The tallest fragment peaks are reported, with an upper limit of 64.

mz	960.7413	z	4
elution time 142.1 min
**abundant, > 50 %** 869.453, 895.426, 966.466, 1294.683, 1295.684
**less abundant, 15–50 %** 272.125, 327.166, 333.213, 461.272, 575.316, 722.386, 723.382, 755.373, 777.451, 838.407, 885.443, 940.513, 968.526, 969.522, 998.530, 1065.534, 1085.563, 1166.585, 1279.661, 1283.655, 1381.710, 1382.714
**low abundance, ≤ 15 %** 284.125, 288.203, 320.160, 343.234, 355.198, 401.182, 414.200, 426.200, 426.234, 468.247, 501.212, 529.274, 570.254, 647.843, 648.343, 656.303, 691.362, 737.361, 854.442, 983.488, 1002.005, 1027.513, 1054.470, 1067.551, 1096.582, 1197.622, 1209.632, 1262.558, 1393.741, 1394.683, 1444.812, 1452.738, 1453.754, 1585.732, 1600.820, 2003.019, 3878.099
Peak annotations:
b3 320.160
y3 343.234
y7 777.451
b8 885.443
y8 940.513
b9 998.530
b18^2 1002.005
b10-H2O 1067.551
b10 1085.563
b31^3 1166.585
y11 1283.655
b18 2003.019
Matches:
- VYGIESHVLSPAETKDLYPLMNVDDLYGTLYVPK - fairly confident, 90%
Formula: C177H271N39O54S | Monoisotopic mass: 3838.9379 Da | Intensity explained: 17% | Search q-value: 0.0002 | Species: Dicentrarchus labrax | Residues the ladder does not order: V1-G3, I4-V8, P11-Y18, P19-V23, D24-L26, G28-Y31, V32-K34

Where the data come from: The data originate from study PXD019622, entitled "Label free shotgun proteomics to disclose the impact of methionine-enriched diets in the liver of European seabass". The sample under study is from Dicentrarchus labrax. Sample conditions: material: liver; time: 85 days of feeding. Protease: trypsin. Instrument used: Q Exactive.